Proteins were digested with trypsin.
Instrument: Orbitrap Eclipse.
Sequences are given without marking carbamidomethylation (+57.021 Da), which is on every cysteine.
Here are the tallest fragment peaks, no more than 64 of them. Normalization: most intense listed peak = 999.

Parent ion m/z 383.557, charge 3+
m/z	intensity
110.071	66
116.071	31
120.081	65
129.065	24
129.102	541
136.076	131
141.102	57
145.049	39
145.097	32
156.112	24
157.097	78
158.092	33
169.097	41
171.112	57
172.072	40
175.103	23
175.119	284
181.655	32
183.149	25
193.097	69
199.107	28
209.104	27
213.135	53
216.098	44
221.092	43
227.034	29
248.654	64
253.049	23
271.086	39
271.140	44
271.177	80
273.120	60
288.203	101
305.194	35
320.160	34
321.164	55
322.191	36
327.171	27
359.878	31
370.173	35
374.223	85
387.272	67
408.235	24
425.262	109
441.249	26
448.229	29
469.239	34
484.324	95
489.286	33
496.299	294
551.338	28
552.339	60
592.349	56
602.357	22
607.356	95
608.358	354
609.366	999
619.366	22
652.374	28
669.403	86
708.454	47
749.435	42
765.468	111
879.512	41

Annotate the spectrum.
immonium H 110.07
a2 141.10
y1-17 158.09
b2 169.10
y1 175.12
y3(2+) 213.14
y4(2+) 248.65
internal NGV 271.14
y2-17 271.18
internal TNG 273.12
y2 288.20
y5(2+) 305.19
y10(3+) 359.88
internal PTNG 370.17
y3-17 408.24
y3 425.26
internal PTNGV 469.24
y4 496.30
y5-17 592.35
y6 708.45
y7 765.47
y8 879.51

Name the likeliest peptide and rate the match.
APTNGVIAHLR 99%